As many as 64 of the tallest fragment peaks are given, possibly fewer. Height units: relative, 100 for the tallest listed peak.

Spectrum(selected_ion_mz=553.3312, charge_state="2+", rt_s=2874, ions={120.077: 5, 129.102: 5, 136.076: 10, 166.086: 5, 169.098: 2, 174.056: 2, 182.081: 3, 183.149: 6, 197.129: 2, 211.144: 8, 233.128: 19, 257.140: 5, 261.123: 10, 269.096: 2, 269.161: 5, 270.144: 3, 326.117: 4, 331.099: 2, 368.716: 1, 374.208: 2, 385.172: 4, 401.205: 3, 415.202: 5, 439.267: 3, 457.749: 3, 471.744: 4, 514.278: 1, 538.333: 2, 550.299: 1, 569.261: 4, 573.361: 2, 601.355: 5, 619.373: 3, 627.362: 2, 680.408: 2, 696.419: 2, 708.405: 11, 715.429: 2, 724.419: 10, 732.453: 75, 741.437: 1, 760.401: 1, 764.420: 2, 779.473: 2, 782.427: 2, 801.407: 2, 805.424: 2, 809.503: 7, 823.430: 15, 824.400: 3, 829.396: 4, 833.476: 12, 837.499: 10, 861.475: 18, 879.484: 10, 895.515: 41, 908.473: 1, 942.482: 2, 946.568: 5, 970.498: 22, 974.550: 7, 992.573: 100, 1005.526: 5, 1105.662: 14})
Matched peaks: 269.161: y2+, 732.453: y6+, 895.515: y7+, 992.573: y8+, 211.144: b2+, 374.208: b3+, 627.362: b5+, 724.419: b6+, 837.499: b7+, 974.550: b8+, 715.429: y6-NH3+, 183.149: a2+, 696.419: a6+, 809.503: a7+, 946.568: a8+, 233.128: int. PY-CO, 261.123: int. PY, 514.278: int. PYPR, 601.355: int. PRPIH, 136.076: imm(Y)
Plausible peptides:
1. IPYPRPIHL: confident
Monoisotopic mass: 1104.6444 Da | Share of listed intensity explained: 62% | Cleavages seen: 7 of 8 | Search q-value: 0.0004 | Protein match: LYR motif-containing protein 1 (LYRM1, O43325) | Residues: 79-87 | Taxon: Homo sapiens | Precursor neutral mass: 1104.648 Da
Apparently also in the isolation window: HFDSRSVIF, charge 2, m/z 554.28; its peaks: 166.086: y1+, 708.405: y6+, 823.430: y7+, 829.396: b7+, 942.482: b8+, 970.498: y8+

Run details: Organism(s): Homo sapiens. Sample details: strain: C1R.B*35:01; material: B-lymphoblastoid cells; genotype: transfected with HLA-B*35:01; treatment: uninfected; extract: HLA class I peptides immunopurified with W6/32 antibody; fraction: pool 2. The spectra come from peptides that were not subjected to protease digestion. Measured on Q Exactive.